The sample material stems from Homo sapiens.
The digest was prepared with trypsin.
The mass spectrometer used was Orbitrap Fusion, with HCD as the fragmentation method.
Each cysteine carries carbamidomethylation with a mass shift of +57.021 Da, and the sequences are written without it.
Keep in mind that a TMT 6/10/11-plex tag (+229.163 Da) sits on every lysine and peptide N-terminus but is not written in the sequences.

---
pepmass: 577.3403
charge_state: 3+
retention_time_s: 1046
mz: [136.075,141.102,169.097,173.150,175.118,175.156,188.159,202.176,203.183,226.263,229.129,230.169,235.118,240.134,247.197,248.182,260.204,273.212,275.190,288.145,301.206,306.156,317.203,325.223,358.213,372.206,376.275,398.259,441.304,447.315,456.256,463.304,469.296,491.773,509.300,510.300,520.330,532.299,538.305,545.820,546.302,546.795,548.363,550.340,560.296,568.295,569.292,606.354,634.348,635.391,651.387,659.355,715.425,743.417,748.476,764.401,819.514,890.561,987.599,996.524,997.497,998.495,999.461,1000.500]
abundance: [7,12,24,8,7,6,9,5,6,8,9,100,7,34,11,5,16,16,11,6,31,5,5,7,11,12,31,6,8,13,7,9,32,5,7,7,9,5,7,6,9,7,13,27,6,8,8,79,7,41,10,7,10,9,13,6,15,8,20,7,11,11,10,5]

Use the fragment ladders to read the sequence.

The precursor is at m/z 577.3403, its charge is 3+, and its neutral mass is 1728.999 Da.

Stepping through the y ions from the C-terminus, beginning from water plus a proton (19.018):
y1 376.275: +357.257 = K(+229.16)
y2 447.315: +71.040 = A
y3 548.363: +101.048 = T
y4 635.391: +87.028 = S
y5 748.476: +113.085 = L/I
y6 819.514: +71.038 = A
y8 987.599: +168.085 = possibly A + P
Gap between the last y ion and the whole peptide (MH+): 742.41 = a stretch of undetermined residues

b series (read from the N-terminus; start 1.007, a proton):
b1 301.206: +300.199 = A with the terminal +229.16
b2 398.259: +97.053 = P
b3 469.296: +71.037 = A
b4 606.354: +137.058 = H
b5 743.417: +137.063 = H

From these steps alone: APAHH<gap 168.085>ALSTAK. L stands for leucine or isoleucine, which have the same mass.

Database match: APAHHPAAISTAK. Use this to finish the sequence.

The gap of 168.085 is PA, calculated 168.090.
Calculated mass 1729.004 Da; observed 1728.999 Da.

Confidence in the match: very high
Fragment annotation: 141.10 (internal-PA-CO), 169.10 (internal-PA), 230.17 (intact tag), 235.12 (internal-HP), 240.13 (internal-PAA), 273.21 (a1), 301.21 (b1), 306.16 (internal-PAH), 372.21 (b5++), 376.28 (y1), 398.26 (b2), 441.30 (a3), 447.32 (y2), 456.26 (b7++), 469.30 (b3), 491.77 (b8++), 548.36 (y3), 606.35 (b4), 635.39 (y4), 743.42 (b5), 748.48 (y5), 819.51 (y6), 987.60 (y8)